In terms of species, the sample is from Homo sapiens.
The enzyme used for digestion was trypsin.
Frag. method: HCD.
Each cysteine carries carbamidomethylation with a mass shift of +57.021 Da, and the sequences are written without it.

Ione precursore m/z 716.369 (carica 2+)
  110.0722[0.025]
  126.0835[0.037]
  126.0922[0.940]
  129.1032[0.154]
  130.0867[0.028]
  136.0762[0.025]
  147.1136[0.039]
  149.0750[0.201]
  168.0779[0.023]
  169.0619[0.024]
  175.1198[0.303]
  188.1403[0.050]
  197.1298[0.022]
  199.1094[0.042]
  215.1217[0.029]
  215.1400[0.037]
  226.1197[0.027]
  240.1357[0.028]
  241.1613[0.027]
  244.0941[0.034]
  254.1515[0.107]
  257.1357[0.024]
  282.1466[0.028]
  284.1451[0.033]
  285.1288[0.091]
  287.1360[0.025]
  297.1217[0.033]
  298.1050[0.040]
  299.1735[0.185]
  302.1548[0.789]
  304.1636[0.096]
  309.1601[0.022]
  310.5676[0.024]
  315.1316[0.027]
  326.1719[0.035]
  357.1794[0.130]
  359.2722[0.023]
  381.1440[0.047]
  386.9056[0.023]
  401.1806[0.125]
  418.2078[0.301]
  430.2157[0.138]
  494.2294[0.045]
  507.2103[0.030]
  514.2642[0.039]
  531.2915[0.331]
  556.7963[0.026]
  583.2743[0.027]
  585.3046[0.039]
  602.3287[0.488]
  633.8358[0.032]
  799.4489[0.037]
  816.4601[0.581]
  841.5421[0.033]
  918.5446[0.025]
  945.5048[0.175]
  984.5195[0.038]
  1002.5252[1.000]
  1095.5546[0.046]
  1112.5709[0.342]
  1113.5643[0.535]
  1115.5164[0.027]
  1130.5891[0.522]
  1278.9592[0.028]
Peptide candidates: {"[Acetyl]-MKQGETLALNER": 0.98}
Molecular formula: C59H102N18O21S | Matched intensity: 73% | Bonds covered: 9 of 11 | Measured neutral mass: 1430.723 Da
Peaks accounted for:
175.1198 y1
197.1298 TL-H2O internal
215.1400 TL internal
244.0941 NE internal
284.1451 b2-H2O
285.1288 b2-NH3
287.1360 y2-NH3
297.1217 QGE-H2O internal
299.1735 ALN internal
302.1548 b2
304.1636 y2
315.1316 QGE internal
357.1794 LNE internal
401.1806 y3-NH3
418.2078 y3
430.2157 b3
514.2642 y4-NH3
531.2915 y4
556.7963 y10-H2O 2+
585.3046 y5-NH3
602.3287 y5
816.4601 y7
945.5048 y8
984.5195 y9-H2O
1002.5252 y9
1112.5709 y10-H2O
1113.5643 y10-NH3
1130.5891 y10